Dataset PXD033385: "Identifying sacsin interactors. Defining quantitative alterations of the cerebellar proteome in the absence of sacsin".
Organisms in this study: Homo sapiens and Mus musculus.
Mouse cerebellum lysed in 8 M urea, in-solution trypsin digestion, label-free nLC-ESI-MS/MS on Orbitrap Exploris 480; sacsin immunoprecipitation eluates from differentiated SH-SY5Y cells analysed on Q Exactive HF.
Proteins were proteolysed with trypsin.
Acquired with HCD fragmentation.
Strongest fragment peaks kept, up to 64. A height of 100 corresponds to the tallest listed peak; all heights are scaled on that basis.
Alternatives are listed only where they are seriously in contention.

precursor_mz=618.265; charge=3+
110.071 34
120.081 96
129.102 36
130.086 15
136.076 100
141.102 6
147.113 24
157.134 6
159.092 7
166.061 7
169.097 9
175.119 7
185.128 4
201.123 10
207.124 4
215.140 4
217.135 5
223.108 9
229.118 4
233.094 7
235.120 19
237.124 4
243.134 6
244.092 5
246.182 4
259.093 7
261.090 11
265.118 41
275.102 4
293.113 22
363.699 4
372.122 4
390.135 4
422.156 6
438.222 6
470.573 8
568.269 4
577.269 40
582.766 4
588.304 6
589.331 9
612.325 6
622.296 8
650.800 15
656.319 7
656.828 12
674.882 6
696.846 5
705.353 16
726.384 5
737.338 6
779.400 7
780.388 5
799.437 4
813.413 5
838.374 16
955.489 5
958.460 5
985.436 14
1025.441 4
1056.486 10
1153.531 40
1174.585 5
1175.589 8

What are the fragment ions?
m/z 147.113: y1 +K
m/z 622.296: y5
m/z 838.374: y7 +TD
m/z 985.436: y8 +F
m/z 1056.486: y9 +A
m/z 1153.531: y10 +P
m/z 577.269: y10^2+
m/z 650.800: y11^2+ +F
m/z 293.113: b2 +YE
m/z 422.156: b3 +E
m/z 129.102: y1-H2O
m/z 130.086: y1-NH3
m/z 233.094: y2-NH3
m/z 568.269: y10-H2O^2+
m/z 275.102: b2-H2O
m/z 265.118: a2
m/z 141.102: PA-CO internal
m/z 169.097: PA internal
m/z 259.093: EE internal
m/z 261.090: EM internal
m/z 372.122: EEM-H2O internal
m/z 390.135: EEM internal
m/z 120.081: immonium F
m/z 136.076: immonium Y

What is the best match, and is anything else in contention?
* YEEMFPAFTDSRECK (prob. 99%)

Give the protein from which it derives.
Beta-soluble NSF attachment protein (NAPB, Q9H115, Homo sapiens), residues 228 to 242.

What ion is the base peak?
Ion: immonium Y. m/z: 136.076. Corresponds to the immonium ion of tyrosine.

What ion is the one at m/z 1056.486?
Peak m/z 1056.486 -> y9: the last 9 residues (AFTDSRECK), charge 1+.

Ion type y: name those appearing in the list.
y1, y5, y7, y8, y9, y10 and y11.